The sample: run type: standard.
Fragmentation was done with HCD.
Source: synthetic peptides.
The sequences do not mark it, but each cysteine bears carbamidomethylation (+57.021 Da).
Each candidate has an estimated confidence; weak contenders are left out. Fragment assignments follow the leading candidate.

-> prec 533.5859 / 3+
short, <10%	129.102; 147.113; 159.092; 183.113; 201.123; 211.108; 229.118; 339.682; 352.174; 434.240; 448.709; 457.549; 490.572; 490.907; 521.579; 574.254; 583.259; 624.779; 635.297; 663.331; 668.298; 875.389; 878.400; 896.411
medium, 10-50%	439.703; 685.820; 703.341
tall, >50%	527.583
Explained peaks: y(1)-H2O at 129.102, y(1) at 147.113, imm W at 159.092, a(2) at 201.123, b(2)-H2O at 211.108, b(2) at 229.118, y(6)^2 at 352.174, y(3) at 434.240, b(8)-H2O^2 at 439.703, b(8)^2 at 448.709, y(12)^3 at 457.549, y(13)^3 at 490.572, y(13)^3 isotope at 490.907, parent-H2O^3 at 527.583, b(11)-H2O^2 at 574.254, b(11)^2 at 583.259, b(12)-H2O^2 at 624.779, y(11)^2 at 635.297, y(12)^2 at 685.820, y(6) at 703.341, y(8) at 875.389, b(8)-H2O at 878.400, b(8) at 896.411
Leading candidate: EVTKEHGDPGDTWK
Reliability: strong, 90%
Formula: C69H103N19O25
Calculated mass: 1597.7372 Da
Error: -0.9 ppm
Matched intensity: 95%
Cleavages seen: 7 of 13